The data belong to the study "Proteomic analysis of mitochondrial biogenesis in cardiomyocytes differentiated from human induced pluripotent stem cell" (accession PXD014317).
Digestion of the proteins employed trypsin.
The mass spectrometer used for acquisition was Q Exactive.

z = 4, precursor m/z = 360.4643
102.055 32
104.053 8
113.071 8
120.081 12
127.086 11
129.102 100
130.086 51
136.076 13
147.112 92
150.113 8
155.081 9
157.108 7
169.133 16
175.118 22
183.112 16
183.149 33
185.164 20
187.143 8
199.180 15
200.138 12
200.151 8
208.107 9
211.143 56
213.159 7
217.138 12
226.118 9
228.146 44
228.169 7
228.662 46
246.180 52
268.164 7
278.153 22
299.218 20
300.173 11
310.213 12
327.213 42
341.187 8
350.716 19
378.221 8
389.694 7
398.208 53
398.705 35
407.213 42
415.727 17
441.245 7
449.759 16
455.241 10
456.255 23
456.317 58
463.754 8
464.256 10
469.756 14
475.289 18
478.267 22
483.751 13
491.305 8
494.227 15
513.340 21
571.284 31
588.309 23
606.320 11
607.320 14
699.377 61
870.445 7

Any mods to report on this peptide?
No, nothing to report.

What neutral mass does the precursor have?
1437.828 Da. Working: subtract the proton mass 1.00728 from the m/z, then multiply by 4.

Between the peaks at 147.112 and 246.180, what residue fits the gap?
The difference is 99.068, which corresponds to valine (V), residue mass 99.068.

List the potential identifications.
{"RAVEDKNIGPLVK": "99%"}

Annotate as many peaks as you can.
129.10 y1-H2O, 147.11 y1, 699.38 b6, 456.32 y4, 211.14 internal-PL, 398.21 b7-H2O^2, 246.18 y2, 130.09 y1-NH3, 228.66 y4^2, 228.15 b2, 407.21 b7^2, 327.21 b3, 398.71 b7-NH3^2, 183.15 internal-PL-CO, 102.06 imm E, 571.28 b5, 456.26 b4, 513.34 y5, 185.16 internal-LV-CO, 299.22 a3, 483.75 b9-NH3^2, 310.21 internal-PLV, 127.09 internal-GP-CO, 455.24 b8-NH3^2, 155.08 internal-GP, 341.19 b6-H2O^2, 463.75 b8^2, 200.15 a2, 213.16 internal-LV, 228.17 y2-H2O, 268.16 internal-IGP